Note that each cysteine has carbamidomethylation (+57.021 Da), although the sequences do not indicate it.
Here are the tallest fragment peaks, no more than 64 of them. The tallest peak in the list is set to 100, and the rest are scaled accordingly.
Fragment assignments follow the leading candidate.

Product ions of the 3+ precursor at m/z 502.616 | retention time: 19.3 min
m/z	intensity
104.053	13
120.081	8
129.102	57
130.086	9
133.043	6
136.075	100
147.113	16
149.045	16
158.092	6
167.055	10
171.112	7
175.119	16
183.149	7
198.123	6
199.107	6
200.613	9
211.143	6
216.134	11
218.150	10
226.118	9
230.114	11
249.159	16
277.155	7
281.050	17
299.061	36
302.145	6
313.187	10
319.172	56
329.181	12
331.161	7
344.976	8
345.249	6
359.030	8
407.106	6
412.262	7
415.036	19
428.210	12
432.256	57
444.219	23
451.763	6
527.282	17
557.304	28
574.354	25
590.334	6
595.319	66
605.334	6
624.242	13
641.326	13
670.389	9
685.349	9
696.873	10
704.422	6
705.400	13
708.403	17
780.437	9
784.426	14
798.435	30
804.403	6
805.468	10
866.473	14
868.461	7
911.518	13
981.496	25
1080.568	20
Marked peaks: imm Y (136.075) | y1-NH3 (158.092) | int(LG) (171.112) | y1 (175.119) | a2 (183.149) | int(SK-H2O) (198.123) | b2 (211.143) | int(SK) (216.134) | int(LY-CO) (249.159) | int(LY) (277.155) | y3-NH3 (302.145) | int(PSK) (313.187) | y3 (319.172) | y4 (432.256) | int(PSKVD) (527.282) | y5 (595.319) | y13++ (696.873) | y6 (708.403) | b8 (798.435) | y8 (866.473) | b9 (911.518) | y9 (981.496) | y10 (1080.568)
Assignment: IPSKVDSALYLGSR (99%)
Molecular formula: C67H112N18O21; Theoretical neutral mass: 1504.8249 Da
Looks chimeric with: ARTDLLNVCMDAK/3 at m/z 502.92, with y1 (147.113) | y2 (218.150) | b4 (444.219) | b5 (557.304) | b6 (670.389) | b7 (784.426)

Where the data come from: Digestion: trypsin. Instrument = Orbitrap Exploris 480.